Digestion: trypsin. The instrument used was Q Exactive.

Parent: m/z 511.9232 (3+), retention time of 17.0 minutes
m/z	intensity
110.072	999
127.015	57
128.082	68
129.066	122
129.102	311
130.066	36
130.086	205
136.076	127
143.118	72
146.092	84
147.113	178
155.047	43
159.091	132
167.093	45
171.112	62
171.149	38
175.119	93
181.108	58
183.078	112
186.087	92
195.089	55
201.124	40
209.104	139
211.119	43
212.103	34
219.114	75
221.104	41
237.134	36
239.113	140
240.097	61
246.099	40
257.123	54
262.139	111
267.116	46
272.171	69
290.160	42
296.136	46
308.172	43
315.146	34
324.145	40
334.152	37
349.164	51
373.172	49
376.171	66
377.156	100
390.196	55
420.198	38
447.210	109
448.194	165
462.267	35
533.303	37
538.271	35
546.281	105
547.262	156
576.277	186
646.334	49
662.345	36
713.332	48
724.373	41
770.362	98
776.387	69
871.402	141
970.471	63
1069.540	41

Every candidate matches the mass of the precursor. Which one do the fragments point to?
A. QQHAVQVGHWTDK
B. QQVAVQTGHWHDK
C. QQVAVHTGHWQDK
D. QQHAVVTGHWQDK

D
A count of matched b and y ions gives 5 for A, 3 for B, 8 for C and 10 for D.

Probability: 99%
Assignments: 110.072 -> Imm-H; 129.102 -> y1-H2O; 130.086 -> y1-NH3; 576.277 -> y4; 147.113 -> y1; 448.194 -> b4-NH3; 547.262 -> b5-NH3; 871.402 -> y7; 239.113 -> b2-H2O; 209.104 -> int. HA; 159.091 -> Imm-W; 262.139 -> y2; 447.210 -> b4-H2O; 546.281 -> b5-H2O; 377.156 -> b3-NH3; 770.362 -> y6; 143.118 -> int. AV-CO; 376.171 -> b3-H2O; 970.471 -> y8; 171.112 -> int. AV; 240.097 -> b2-NH3; 181.108 -> int. HA-CO; 195.089 -> int. GH; 390.196 -> y3; 257.123 -> b2; 646.334 -> b6-NH3; 373.172 -> y3-NH3; 713.332 -> y5; 296.136 -> int. TGH; 167.093 -> int. GH-CO; 308.172 -> int. HAV; 1069.540 -> y9; 324.145 -> int. HW; 201.124 -> int. VT; 315.146 -> int. WQ